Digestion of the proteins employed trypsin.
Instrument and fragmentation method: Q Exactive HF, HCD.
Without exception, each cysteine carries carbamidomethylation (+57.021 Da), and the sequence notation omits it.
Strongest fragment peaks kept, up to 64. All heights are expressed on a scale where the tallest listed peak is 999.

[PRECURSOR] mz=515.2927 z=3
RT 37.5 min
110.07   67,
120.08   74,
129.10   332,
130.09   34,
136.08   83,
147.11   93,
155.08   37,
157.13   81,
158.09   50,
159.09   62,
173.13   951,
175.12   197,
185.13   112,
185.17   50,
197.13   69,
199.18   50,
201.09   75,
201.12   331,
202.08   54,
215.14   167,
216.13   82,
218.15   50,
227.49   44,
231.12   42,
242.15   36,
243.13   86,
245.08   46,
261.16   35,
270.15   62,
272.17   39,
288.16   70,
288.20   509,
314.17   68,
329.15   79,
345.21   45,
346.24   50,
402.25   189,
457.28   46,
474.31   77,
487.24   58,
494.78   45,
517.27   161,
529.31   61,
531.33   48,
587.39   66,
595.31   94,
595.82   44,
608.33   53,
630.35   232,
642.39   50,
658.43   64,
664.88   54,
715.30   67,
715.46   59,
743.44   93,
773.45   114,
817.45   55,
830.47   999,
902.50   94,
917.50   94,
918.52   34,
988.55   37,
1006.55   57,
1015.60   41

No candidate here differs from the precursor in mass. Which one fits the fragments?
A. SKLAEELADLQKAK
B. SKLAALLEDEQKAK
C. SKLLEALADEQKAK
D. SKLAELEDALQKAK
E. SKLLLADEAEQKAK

D fits best. Looking at matched b and y ions, we get 10 for A, 7 for B, 9 for C, 13 for D and 7 for E.

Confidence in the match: firm, 99%
Assigned peaks:
- 129.10: y1-H2O
- 201.12: y2-NH3
- 773.45: y7
- 902.50: y8
- 147.11: y1
- 216.13: b2
- 474.31: y4
- 587.39: y5
- 658.43: y6
- 529.31: b5
- 664.88: y12++
- 608.33: y11++
- 218.15: y2
- 346.24: y3
- 642.39: b6
- 457.28: y4-NH3
- 1015.60: y9
- 130.09: y1-NH3